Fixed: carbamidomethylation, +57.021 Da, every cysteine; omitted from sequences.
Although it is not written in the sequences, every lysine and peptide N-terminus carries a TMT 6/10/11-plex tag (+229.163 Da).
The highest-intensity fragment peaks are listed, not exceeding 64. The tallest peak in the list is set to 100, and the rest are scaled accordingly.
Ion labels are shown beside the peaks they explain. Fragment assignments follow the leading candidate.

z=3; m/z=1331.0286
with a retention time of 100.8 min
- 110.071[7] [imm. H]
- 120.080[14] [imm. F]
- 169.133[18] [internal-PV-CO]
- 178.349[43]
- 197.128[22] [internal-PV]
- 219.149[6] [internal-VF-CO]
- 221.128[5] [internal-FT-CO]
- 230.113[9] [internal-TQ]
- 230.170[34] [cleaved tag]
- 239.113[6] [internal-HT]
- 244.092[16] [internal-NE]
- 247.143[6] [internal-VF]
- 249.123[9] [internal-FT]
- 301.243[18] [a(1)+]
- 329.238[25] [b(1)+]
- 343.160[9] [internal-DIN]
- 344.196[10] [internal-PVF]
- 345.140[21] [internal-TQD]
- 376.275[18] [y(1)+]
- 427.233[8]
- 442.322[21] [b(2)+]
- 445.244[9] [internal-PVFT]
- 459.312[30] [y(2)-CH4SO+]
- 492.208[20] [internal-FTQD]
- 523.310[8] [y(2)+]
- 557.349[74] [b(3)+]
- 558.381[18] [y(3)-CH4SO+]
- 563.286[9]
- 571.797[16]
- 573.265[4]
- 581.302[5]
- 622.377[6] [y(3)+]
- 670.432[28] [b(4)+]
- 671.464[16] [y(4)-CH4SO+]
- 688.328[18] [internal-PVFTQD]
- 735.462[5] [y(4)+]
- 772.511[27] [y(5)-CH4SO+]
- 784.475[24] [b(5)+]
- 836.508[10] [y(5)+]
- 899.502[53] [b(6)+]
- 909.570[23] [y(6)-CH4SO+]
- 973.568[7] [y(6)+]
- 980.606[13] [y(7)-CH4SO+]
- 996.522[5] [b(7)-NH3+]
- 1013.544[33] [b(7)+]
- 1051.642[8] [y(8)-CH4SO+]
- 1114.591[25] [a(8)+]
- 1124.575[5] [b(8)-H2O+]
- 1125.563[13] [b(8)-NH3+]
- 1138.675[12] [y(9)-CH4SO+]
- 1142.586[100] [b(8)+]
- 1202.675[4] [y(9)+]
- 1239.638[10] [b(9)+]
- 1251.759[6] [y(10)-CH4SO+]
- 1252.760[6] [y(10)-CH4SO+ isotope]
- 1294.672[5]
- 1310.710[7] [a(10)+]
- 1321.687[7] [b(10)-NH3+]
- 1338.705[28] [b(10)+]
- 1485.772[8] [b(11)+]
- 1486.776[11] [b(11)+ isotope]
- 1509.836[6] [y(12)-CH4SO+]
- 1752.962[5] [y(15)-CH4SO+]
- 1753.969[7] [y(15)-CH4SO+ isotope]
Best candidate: VLDINDNEPVFTQDVFVGSVEELSAAHTLVM(ox)K - 99%
Formula: C172[13C]8H286N40[15N]2O57S
Calculated monoisotopic mass: 3990.0702 Da
Backbone bonds with an ion: 18 of 31
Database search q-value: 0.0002
From protein: Desmoglein-2 (DSG2, Q14126)
Location: 149-180
Taxon: Homo sapiens
Neutral mass: 3990.064 Da
Stretches of unproven order: T12-L23, S24-A26

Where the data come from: Species listed for the study: Homo sapiens and Mus musculus. Sample conditions: material: patient-derived xenograft tumor; clinical group: ER-positive breast cancer; fraction: 04. Proteolysis: trypsin. The peptide ions were fragmented by HCD; the mass spectrometer was LTQ Orbitrap.